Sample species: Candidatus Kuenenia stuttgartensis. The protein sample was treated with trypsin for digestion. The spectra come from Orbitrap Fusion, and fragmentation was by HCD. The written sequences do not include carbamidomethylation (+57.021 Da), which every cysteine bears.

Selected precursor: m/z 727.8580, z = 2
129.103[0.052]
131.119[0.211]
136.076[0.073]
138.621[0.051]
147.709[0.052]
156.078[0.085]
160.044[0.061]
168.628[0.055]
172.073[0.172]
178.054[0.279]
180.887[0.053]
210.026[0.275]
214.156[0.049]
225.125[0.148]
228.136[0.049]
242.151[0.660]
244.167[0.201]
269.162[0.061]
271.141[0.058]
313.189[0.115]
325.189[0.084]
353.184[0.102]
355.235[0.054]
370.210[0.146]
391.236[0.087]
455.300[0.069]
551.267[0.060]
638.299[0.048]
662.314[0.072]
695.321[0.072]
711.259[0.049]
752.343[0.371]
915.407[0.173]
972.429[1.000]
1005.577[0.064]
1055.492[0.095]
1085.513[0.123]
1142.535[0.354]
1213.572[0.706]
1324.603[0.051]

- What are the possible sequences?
  LQAGIGYGGSCFPK, 0.99

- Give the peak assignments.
  244.167 (y2), 391.236 (y3), 551.267 (y4), 638.299 (y5), 695.321 (y6), 752.343 (y7), 915.407 (y8), 972.429 (y9), 1085.513 (y10), 1142.535 (y11), 1213.572 (y12), 242.151 (b2), 313.189 (b3), 370.210 (b4), 129.103 (y1-H2O), 1324.603 (y13-NH3), 662.314 (y13-H2O^2+), 225.125 (b2-NH3), 353.184 (b4-NH3), 214.156 (a2), 228.136 (int. GIG), 136.076 (immonium Y)

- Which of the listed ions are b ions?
  b2, b3 and b4.

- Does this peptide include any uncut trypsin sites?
  Missed cleavages: none.

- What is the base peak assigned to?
  For m/z 972.429, the assignment is y9: the last 9 residues (GYGGSCFPK), charge 1+.

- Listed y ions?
  y2, y3, y4, y5, y6, y7, y8, y9, y10, y11 and y12.